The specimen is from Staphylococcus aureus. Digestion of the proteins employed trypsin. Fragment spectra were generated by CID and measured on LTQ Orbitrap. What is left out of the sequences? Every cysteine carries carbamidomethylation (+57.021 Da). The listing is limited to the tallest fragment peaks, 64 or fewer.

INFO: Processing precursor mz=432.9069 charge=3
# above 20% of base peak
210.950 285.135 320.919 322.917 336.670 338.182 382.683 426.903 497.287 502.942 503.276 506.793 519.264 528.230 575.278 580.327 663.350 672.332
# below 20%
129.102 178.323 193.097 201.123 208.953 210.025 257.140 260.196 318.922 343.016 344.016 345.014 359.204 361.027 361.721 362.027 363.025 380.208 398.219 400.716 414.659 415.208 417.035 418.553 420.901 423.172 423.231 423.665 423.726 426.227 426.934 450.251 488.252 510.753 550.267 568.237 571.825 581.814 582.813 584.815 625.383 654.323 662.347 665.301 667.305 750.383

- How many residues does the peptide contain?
  It has 11 residues.

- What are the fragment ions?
  257.14: a2
285.14: b2
336.67: y6++
359.20: y3
361.72: b6++
380.21: b3-H2O
398.22: b3
400.72: y7++
426.90: p-H2O+++
450.25: y8++
488.25: y4
497.29: b4
506.79: y9++
575.28: y5
580.33: y10++
625.38: b5
654.32: y6-H2O
672.33: y6

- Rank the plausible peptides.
  HFIVKPSESPR, probability 99%

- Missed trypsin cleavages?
  Missed sites: 0.

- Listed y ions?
  y3, y4, y5, y6, y7, y8, y9 and y10.